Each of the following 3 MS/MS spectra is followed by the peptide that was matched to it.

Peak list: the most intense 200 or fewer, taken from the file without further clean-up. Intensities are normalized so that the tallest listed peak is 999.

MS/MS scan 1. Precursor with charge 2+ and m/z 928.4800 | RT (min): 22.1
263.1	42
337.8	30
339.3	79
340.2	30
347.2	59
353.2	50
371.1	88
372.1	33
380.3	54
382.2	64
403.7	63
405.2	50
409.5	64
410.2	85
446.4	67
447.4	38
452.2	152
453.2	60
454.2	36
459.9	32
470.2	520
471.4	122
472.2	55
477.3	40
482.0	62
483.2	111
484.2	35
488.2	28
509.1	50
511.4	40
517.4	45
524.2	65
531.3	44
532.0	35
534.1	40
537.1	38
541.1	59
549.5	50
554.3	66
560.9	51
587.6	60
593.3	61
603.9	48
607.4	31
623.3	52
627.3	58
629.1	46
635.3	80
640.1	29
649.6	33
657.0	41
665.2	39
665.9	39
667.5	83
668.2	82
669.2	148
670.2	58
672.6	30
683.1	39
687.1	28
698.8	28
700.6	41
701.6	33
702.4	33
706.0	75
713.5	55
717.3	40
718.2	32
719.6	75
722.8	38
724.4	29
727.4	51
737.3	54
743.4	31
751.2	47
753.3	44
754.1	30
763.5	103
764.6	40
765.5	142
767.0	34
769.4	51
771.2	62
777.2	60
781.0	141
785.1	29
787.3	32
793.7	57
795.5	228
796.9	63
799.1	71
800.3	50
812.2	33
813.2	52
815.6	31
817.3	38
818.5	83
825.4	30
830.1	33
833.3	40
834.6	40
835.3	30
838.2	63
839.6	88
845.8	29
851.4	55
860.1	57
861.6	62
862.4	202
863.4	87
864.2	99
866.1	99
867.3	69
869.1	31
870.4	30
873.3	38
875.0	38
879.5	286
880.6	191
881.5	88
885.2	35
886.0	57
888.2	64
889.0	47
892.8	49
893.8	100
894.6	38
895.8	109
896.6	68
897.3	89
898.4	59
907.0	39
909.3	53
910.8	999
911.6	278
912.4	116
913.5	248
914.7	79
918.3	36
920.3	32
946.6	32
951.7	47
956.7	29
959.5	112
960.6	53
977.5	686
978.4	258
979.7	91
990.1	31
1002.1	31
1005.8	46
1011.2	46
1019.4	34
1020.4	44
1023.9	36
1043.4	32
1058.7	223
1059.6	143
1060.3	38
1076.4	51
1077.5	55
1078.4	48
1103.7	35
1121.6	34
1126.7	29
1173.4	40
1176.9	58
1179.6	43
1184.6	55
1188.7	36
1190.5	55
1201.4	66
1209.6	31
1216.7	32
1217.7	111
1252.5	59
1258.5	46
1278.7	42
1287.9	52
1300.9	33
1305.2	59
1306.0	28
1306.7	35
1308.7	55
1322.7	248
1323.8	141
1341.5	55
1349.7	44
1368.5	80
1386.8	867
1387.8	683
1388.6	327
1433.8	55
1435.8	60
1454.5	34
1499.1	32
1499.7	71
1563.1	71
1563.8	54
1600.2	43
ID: KEVIPVNVPEAQEEM[Oxidation]K 99%
Calculated mass: 1854.9397 Da
Intensity explained: 26%
Annotated peaks: 339.3 is b3-H2O, 452.2 is b4-H2O, 470.2 is b4, 471.4 is b4 13C, 763.5 is b7-NH3, 764.6 is b7-NH3 13C, 861.6 is b8-H2O, 862.4 is y7-H2O or b8-NH3, 879.5 is b8, 959.5 is y8-H2O or b9-NH3, 977.5 is y8, 978.4 is y8 13C, 1386.8 is y12, 1387.8 is y12 13C, 1433.8 is b13

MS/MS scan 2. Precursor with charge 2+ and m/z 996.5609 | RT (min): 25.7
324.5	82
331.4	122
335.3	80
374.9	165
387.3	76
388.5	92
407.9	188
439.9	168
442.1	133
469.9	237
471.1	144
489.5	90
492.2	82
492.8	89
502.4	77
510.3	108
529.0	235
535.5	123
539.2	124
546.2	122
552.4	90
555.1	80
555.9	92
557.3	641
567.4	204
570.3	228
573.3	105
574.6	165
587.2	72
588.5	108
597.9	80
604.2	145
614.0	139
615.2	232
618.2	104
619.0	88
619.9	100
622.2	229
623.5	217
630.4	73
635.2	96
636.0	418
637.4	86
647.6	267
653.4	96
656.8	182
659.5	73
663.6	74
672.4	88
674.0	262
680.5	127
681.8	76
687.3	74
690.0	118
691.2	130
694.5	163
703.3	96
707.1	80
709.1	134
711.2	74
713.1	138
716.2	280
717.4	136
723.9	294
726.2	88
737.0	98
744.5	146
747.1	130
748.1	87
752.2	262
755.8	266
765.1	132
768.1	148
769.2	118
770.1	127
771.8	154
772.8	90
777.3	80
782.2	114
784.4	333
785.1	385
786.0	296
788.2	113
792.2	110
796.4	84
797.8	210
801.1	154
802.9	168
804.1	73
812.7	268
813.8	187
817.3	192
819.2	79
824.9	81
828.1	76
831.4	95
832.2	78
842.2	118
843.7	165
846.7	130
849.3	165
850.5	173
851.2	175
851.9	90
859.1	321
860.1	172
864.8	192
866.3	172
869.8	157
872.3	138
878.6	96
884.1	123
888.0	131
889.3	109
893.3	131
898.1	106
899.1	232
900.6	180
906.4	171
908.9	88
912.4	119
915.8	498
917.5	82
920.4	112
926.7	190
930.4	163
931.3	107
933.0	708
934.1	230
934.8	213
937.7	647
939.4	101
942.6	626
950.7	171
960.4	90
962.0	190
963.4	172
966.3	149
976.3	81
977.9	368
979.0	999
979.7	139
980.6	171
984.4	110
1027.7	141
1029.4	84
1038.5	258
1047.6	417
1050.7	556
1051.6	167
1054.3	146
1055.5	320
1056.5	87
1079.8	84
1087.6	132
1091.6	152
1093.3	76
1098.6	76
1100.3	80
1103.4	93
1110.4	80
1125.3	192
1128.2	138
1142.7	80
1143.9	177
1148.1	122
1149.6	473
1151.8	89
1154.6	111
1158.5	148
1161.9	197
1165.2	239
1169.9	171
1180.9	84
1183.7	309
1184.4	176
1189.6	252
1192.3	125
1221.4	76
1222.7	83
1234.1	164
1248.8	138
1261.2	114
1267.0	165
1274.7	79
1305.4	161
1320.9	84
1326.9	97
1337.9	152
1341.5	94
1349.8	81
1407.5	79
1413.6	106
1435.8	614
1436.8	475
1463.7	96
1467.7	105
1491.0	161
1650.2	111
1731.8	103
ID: YPLKEIVVIHQDPEALK 90%
Calculated mass: 1991.1092 Da
Intensity explained: 15%
Annotated peaks: 502.4 is b4, 557.3 is y5, 672.4 is y6, 744.5 is b6, 937.7 is y8, 942.6 is b8, 1050.7 is y9, 1051.6 is y9 13C, 1055.5 is b9, 1056.5 is b9 13C, 1149.6 is y10, 1320.9 is b11, 1435.8 is b12, 1436.8 is b12 13C

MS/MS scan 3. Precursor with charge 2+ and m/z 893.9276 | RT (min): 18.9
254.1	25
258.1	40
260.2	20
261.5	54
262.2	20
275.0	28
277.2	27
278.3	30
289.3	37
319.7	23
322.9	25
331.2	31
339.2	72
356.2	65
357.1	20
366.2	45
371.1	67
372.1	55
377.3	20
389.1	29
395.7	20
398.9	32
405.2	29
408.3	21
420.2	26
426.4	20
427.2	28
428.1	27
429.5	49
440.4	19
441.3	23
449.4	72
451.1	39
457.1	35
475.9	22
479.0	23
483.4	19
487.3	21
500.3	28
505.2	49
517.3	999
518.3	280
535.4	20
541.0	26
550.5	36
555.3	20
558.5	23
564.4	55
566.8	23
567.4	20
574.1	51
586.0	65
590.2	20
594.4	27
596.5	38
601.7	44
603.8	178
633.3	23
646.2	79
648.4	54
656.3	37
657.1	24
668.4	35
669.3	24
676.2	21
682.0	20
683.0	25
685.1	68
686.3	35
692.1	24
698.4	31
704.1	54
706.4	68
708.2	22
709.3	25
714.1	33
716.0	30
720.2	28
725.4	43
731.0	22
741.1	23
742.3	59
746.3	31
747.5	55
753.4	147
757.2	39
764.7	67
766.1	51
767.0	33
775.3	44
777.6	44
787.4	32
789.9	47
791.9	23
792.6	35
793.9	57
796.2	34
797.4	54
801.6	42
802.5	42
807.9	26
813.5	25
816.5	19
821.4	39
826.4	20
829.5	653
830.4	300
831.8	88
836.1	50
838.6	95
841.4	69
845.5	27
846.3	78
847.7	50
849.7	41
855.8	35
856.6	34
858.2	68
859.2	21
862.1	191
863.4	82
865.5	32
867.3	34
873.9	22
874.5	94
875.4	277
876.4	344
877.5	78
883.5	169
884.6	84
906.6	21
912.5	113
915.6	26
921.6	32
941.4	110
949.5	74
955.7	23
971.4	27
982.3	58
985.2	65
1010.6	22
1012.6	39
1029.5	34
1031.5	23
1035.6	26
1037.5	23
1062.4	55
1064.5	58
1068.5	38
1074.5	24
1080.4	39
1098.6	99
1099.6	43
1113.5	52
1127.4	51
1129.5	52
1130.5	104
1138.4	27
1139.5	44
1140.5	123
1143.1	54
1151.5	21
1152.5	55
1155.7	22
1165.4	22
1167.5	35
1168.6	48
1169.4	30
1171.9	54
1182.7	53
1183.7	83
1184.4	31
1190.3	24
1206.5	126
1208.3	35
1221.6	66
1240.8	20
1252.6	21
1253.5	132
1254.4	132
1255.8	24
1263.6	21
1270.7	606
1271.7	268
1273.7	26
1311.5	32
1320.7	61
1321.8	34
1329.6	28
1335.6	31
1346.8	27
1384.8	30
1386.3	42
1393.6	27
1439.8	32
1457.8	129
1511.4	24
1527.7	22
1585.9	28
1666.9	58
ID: NSKHEELM[Oxidation]LGDPC[Carbamidomethyl]LK 99%
Calculated mass: 1785.8390 Da
Intensity explained: 25%
Annotated peaks: 260.2 is y2, 449.4 is b4-H2O, 517.3 is y4, 518.3 is y4 13C, 725.4 is b6, 802.5 is y7, 838.6 is b7, 949.5 is y8, 1098.6 is b9, 1099.6 is b9 13C, 1155.7 is b10, 1253.5 is b11-NH3, 1270.7 is b11, 1271.7 is b11 13C, 1320.7 is y11, 1321.8 is y11 13C, 1457.8 is y12, 1527.7 is b13, 1585.9 is y13

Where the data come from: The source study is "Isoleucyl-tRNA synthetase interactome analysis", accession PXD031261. Origin (species): Homo sapiens. Peptides were produced with trypsin as the protease. Measurements were performed with Orbitrap Fusion Lumos as the instrument. Expect fragment mass errors of up to 0.5 m/z.